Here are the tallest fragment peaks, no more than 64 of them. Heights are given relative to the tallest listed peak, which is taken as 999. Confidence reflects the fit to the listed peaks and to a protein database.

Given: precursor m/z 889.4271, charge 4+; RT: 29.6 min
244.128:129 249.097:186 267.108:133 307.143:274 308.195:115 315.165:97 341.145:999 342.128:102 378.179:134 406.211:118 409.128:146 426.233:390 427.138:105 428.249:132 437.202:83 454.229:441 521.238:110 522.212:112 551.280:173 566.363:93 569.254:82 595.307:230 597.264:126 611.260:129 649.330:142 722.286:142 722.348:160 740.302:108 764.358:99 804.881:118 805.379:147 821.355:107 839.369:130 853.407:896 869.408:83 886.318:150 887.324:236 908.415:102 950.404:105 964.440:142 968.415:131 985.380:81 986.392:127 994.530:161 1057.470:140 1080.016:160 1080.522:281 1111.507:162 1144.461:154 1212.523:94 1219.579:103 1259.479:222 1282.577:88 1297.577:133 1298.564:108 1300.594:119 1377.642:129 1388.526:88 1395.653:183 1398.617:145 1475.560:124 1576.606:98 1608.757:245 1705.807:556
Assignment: SHC[Carbamidomethyl]IAEVEK[Carbamyl]DAIPENLPPLTADFAEDKDVC[Carbamidomethyl]K (40%); or another sequence or form (60%)
Precursor neutral mass: 3553.679 Da
Ion assignments: 307.143: y2; 308.195: LPP internal; 341.145: PEN internal; 406.211: y3; 454.229: IPEN internal; 521.238: y4; 551.280: PENLP internal; 569.254: b5; 595.307: PPLTAD internal; 649.330: y5; 764.358: y6; 804.881: y14^2; 805.379: y14^2 isotope; 853.407: y15^2; 964.440: y8; 1080.016: y19^2; 1080.522: y19^2 isotope; 1111.507: y9; 1212.523: b10; 1297.577: y11; 1398.617: y12; 1608.757: y14; 1705.807: y15

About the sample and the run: The sample originates from Mus musculus. Experimental condition: genotype: wild type; treatment: IgG control pull-down. The protein sample was treated with trypsin for digestion. Fragmentation by HCD; spectra measured on Q Exactive.